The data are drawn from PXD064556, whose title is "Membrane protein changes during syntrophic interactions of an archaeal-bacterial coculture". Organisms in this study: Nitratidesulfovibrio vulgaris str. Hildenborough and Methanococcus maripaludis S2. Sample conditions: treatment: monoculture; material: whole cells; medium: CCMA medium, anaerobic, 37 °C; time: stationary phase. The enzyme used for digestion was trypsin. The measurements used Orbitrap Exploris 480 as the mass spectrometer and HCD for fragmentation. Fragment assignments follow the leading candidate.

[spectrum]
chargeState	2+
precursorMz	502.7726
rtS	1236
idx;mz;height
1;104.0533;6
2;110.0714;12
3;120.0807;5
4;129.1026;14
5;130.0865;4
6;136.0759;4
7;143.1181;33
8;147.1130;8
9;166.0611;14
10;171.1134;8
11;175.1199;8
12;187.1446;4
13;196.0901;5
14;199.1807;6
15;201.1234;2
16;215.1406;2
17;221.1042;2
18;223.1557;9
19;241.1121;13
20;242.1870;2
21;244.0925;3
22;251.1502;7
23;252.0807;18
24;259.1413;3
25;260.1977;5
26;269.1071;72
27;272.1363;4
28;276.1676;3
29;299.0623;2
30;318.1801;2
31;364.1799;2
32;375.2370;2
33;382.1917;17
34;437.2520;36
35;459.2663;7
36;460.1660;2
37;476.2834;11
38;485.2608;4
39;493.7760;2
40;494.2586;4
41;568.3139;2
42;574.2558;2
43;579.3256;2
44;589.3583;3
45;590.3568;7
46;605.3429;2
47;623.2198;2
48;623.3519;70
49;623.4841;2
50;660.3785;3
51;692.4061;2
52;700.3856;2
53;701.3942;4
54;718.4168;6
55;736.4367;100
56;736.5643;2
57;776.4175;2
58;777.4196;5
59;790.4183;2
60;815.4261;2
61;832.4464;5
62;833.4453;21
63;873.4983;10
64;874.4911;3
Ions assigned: 175.1199 is y1, 276.1676 is y2, 375.2370 is y3, 476.2834 is y4, 623.3519 is y5, 736.4367 is y6, 873.4983 is y7, 437.2520 is y7²⁺, 269.1071 is b2, 382.1917 is b3, 259.1413 is y2-NH3, 605.3429 is y5-H2O, 364.1799 is b3-H2O, 241.1121 is a2, 494.2586 is p-NH3²⁺, 201.1234 is internal TV, 223.1557 is internal HI-CO, 251.1502 is internal HI, 104.0533 is M immonium, 110.0714 is H immonium, 120.0807 is F immonium
Assignment: MHIFTVTR
Reliability: 0.99
Alternatives: none in contention
Cleavages seen: 7 of 7
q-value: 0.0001
Species: Methanococcus maripaludis
Precursor neutral mass: 1003.531 Da